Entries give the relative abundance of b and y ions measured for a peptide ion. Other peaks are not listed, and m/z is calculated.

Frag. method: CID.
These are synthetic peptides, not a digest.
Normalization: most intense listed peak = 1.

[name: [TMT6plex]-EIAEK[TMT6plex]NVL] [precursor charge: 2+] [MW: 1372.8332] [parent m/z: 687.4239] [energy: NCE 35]
359.213 ... 0.250 b1
472.297 ... 0.160 b2
515.321 ... 0.230 b5++
543.334 ... 0.120 b3
572.342 ... 1.000 b6++
621.877 ... 0.660 b7++
672.377 ... 0.170 b4
702.471 ... 0.180 y4
831.514 ... 0.100 y5
902.551 ... 0.240 y6
1015.635 ... 0.210 y7
1029.635 ... 0.010 b5
$$$$

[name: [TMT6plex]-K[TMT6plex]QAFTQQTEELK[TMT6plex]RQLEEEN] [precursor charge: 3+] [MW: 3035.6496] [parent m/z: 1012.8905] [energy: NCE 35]
393.766 ... 0.077 b3++
467.300 ... 0.154 b4++
517.824 ... 0.154 b5++
581.853 ... 0.308 b6++
587.428 ... 0.538 b1
637.849 ... 0.154 y8++
645.882 ... 0.538 b7++
694.391 ... 0.385 y9++
696.406 ... 0.231 b8++
715.487 ... 0.308 b2
758.912 ... 0.231 y10++
761.331 ... 0.385 y6
786.524 ... 0.308 b3
823.433 ... 0.077 y11++
825.449 ... 0.462 b10++
873.957 ... 0.769 y12++
881.991 ... 0.308 b11++
917.432 ... 0.462 y7
933.592 ... 0.308 b4
937.987 ... 0.154 y13++
1002.016 ... 1.000 y14++
1034.640 ... 0.154 b5
1052.540 ... 0.231 y15++
1060.620 ... 0.615 b12++
1126.074 ... 0.154 y16++
1138.670 ... 0.385 b13++
1161.592 ... 0.231 y17++
1162.698 ... 0.308 b6
1202.699 ... 0.154 b14++
1225.622 ... 0.385 y18++
1259.241 ... 0.154 b15++
1274.690 ... 0.154 y8
1290.757 ... 0.231 b7
1323.763 ... 0.231 b16++
1387.774 ... 0.231 y9
1391.805 ... 0.077 b8
1520.847 ... 0.462 b9
1649.890 ... 0.308 b10
1762.974 ... 0.077 b11
$$$$

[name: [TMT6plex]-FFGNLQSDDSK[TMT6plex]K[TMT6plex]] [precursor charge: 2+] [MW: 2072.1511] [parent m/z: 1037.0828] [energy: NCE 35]
376.276 ... 0.090 y1
377.239 ... 0.080 b1
524.307 ... 0.080 b2
581.328 ... 0.030 b3
633.359 ... 0.010 y7++
689.901 ... 0.030 y8++
695.371 ... 0.150 b4
733.534 ... 0.050 y2
746.922 ... 0.020 y9++
775.433 ... 0.040 y10++
808.456 ... 0.140 b5
820.566 ... 1.000 y3
849.449 ... 0.250 b11++
935.593 ... 0.500 y4
936.514 ... 0.290 b6
1050.620 ... 0.060 y5
1137.652 ... 0.180 y6
1138.573 ... 0.470 b8
1253.600 ... 0.850 b9
1265.710 ... 0.080 y7
1340.632 ... 0.020 b10
1378.794 ... 0.080 y8
1492.837 ... 0.030 y9
1549.859 ... 0.140 y10
1696.927 ... 0.120 y11
1697.890 ... 0.130 b11
$$$$

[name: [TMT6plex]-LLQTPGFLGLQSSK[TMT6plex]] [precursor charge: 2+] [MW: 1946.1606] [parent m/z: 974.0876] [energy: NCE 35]
343.254 ... 0.130 b1
376.276 ... 0.040 y1
456.338 ... 0.170 b2
463.308 ... 0.050 y2
550.340 ... 0.100 y3
583.343 ... 0.040 y9++
584.397 ... 0.350 b3
631.869 ... 0.030 y10++
678.398 ... 0.090 y4
682.393 ... 0.010 y11++
685.445 ... 0.370 b4
791.482 ... 0.040 y5
839.519 ... 0.030 b6
848.504 ... 0.230 y6
961.588 ... 0.070 y7
986.587 ... 0.090 b7
1099.671 ... 0.120 b8
1108.656 ... 0.050 y8
1156.693 ... 0.050 b9
1165.678 ... 0.080 y9
1262.731 ... 1.000 y10
1269.777 ... 0.060 b10
1363.778 ... 0.260 y11
1397.835 ... 0.070 b11
1484.867 ... 0.030 b12
1491.837 ... 0.110 y12
1571.899 ... 0.020 b13
1604.921 ... 0.120 y13
$$$$

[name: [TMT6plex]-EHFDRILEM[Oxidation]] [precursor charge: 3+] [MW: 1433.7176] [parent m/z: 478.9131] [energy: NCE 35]
166.053 ... 0.050 y1
248.639 ... 0.040 b2++
295.096 ... 0.020 y2
322.174 ... 0.020 b3++
359.213 ... 0.030 b1
379.687 ... 0.030 b4++
408.180 ... 0.010 y3
457.738 ... 1.000 b5++
470.234 ... 0.030 y7++
496.272 ... 0.120 b2
514.280 ... 0.060 b6++
570.822 ... 0.220 b7++
635.343 ... 0.430 b8++
677.365 ... 0.010 y5
792.392 ... 0.040 y6
939.460 ... 0.020 y7
$$$$

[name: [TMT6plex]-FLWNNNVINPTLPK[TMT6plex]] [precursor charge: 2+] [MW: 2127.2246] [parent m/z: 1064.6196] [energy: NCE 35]
376.276 ... 0.320 y1
377.239 ... 0.080 b1
473.328 ... 1.000 y2
490.323 ... 0.120 b2
586.413 ... 0.070 y3
676.402 ... 0.120 b3
687.460 ... 0.040 y4
784.513 ... 0.510 y5
790.445 ... 0.070 b4
819.962 ... 0.130 y12++
876.504 ... 0.040 y13++
898.556 ... 0.270 y6
904.488 ... 0.080 b5
1011.640 ... 0.190 y7
1018.531 ... 0.150 b6
1110.708 ... 0.030 y8
1117.599 ... 0.310 b7
1224.751 ... 0.030 y9
1230.683 ... 0.410 b8
1338.794 ... 0.050 y10
1344.726 ... 0.550 b9
1441.779 ... 0.020 b10
1452.837 ... 0.050 y11
1542.827 ... 0.090 b11
1638.917 ... 0.180 y12
1655.911 ... 0.350 b12
1752.001 ... 0.030 y13
1752.964 ... 0.150 b13
$$$$

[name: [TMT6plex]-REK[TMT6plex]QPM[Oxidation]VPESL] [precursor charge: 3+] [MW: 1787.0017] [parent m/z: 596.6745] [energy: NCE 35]
445.229 ... 0.800 y4
500.819 ... 0.600 b4++
515.314 ... 0.200 b2
544.298 ... 0.200 y5
622.863 ... 0.400 b6++
672.397 ... 1.000 b7++
785.445 ... 0.800 b9++
788.386 ... 0.200 y7
828.961 ... 0.400 b10++
$$$$